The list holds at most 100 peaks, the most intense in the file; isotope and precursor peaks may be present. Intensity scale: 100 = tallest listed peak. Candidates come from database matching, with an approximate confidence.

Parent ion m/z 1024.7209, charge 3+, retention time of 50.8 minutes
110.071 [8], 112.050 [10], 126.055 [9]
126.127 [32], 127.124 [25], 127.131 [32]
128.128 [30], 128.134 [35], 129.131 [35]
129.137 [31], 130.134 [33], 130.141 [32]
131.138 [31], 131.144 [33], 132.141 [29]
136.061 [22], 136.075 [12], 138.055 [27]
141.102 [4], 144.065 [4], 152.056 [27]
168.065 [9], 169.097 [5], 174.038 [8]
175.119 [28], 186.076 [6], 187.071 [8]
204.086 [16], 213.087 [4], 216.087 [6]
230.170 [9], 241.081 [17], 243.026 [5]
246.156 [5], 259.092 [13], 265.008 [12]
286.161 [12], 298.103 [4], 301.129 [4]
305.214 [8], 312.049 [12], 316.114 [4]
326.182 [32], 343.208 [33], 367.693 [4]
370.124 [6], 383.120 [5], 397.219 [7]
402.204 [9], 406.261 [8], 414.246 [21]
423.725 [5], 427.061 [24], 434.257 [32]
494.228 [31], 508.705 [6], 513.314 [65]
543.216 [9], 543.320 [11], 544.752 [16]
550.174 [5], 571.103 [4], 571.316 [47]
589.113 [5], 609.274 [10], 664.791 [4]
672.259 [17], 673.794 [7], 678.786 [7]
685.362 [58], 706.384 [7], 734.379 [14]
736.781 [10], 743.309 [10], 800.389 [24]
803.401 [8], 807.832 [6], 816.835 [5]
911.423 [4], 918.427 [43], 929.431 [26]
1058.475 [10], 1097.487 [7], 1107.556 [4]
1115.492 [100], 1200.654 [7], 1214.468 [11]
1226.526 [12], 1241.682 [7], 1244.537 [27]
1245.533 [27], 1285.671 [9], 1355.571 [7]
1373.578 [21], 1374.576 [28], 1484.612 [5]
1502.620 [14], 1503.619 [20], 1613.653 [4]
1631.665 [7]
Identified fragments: 175.119 [y1], 246.156 [y2], 343.208 [y3], 414.246 [y4], 513.314 [y5], 685.362 [y7], 800.389 [y8], 929.431 [y9], 1058.475 [y10], 1115.492 [y11], 1244.537 [y12], 1373.578 [y13], 1502.620 [y14], 1631.665 [y15], 434.257 [b1], 571.316 [b2], 286.161 [b2++], 734.379 [b3], 367.693 [b3++], 508.705 [b5++], 326.182 [y3-NH3], 397.219 [y4-NH3], 911.423 [y9-H2O], 1097.487 [y11-H2O], 1226.526 [y12-H2O], 1355.571 [y13-H2O], 678.786 [y13-NH3++], 1484.612 [y14-H2O], 743.309 [y14-NH3++], 1613.653 [y15-H2O], 803.401 [b4-H3PO4], 402.204 [b4-H3PO4++], 918.427 [b5-H3PO4], 543.216 [b6-H3PO4++], 1214.468 [b7-H3PO4], 672.259 [b8-H3PO4++], 736.781 [b9-H3PO4++], 406.261 [a1], 543.320 [a2], 706.384 [a3], 141.102 [internal-AP-CO], 169.097 [internal-AP], 187.071 [internal-EG], 241.081 [internal-EE-H2O], 259.092 [internal-EE], 298.103 [internal-EEG-H2O], 301.129 [internal-HY], 316.114 [internal-EEG], 110.071 [immonium H], 136.075 [immonium Y], 305.214 [whole tag], 126.127 [reporter ion], 127.124 [reporter ion], 127.131 [reporter ion], 128.128 [reporter ion], 128.134 [reporter ion], 129.131 [reporter ion], 129.137 [reporter ion], 130.134 [reporter ion], 130.141 [reporter ion], 131.138 [reporter ion], 131.144 [reporter ion], 132.141 [reporter ion], 1245.533 [y12 isotope], 1374.576 [y13 isotope], 1503.619 [y14 isotope]
Interpretation: [TMTpro]-EHYS[Phospho]DS[Phospho]EEEEEEGEEDGDVAPAR
P(correct): 99%
Elemental formula: C112[13C]7H177N29[15N]2O60P2 | Explained intensity: 79% | Bond coverage: 18 of 22 | Observed mass: 3071.141 Da | Residues whose order the peaks leave open: S4-D5, S6-E8, G17-D18

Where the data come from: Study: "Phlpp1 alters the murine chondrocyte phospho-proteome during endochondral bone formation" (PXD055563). Source species: Mus musculus. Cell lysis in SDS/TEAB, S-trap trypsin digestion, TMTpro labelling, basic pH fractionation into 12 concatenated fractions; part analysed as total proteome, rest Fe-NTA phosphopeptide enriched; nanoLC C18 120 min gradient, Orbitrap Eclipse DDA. Sample conditions: material: chondrocytes; extract: phosphopeptide enriched (Fe-NTA); fraction: 06. Proteolysis was carried out with trypsin.